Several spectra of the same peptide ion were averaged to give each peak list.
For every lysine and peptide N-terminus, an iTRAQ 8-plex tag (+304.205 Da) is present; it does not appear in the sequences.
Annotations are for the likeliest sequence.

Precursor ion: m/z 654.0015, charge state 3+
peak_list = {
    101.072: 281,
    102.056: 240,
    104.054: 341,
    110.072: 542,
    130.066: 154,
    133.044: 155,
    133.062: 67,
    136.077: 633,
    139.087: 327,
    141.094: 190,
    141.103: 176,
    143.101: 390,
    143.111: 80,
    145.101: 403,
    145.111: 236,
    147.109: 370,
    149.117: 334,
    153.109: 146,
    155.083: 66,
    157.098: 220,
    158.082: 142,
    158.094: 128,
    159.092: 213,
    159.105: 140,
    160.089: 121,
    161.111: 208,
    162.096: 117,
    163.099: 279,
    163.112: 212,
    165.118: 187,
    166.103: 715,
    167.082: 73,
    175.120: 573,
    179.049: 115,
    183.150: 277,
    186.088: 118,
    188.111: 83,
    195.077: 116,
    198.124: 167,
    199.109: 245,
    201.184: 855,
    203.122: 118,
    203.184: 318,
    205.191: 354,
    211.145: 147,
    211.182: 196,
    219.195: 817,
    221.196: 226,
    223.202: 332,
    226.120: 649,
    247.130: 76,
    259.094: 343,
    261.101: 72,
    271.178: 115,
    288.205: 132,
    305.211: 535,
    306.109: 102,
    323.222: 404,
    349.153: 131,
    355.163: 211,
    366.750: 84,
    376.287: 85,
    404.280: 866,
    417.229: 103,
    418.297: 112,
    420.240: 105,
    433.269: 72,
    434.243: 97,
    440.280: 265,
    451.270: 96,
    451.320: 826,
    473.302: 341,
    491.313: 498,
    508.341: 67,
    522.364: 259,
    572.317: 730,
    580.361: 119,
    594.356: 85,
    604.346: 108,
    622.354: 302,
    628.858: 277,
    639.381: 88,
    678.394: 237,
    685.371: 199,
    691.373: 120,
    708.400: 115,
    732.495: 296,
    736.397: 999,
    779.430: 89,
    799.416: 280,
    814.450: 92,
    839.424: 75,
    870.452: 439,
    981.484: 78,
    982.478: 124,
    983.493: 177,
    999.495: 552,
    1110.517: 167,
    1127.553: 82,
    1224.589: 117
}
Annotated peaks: Q immonium at 101.07, E immonium at 102.06, M immonium at 104.05, Y immonium at 136.08, y1-NH3 at 158.09, y1 at 175.12, y2-NH3 at 271.18, y2 at 288.21, cleaved tag at 305.21, int ANY at 349.15, int PQE at 355.16, a1 at 376.29, b1 at 404.28, y3-NH3 at 434.24, y3 at 451.27, b2-H2O at 473.30, b2 at 491.31, a3 at 594.36, b3-H2O at 604.35, b3 at 622.35, y5 at 685.37, a4 at 708.40, b4 at 736.40, y6 at 799.42, y7 at 870.45, y8-H2O at 981.48, y8-NH3 at 982.48, y8 at 999.50, y9-NH3 at 1110.52, y9 at 1127.55
Rank 1: VSMNPQEANYAYLR, probability 99%
Modifications: only the fixed ones
Calculated mass: 1958.9827 Da
Bonds covered: 12 of 13
Source protein: Inducible ornithine decarboxylase (speF, P24169)
Species: Escherichia coli
Residues the ladder does not order: Y10-A11

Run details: Material from Escherichia coli was analysed. Fragmentation = HCD.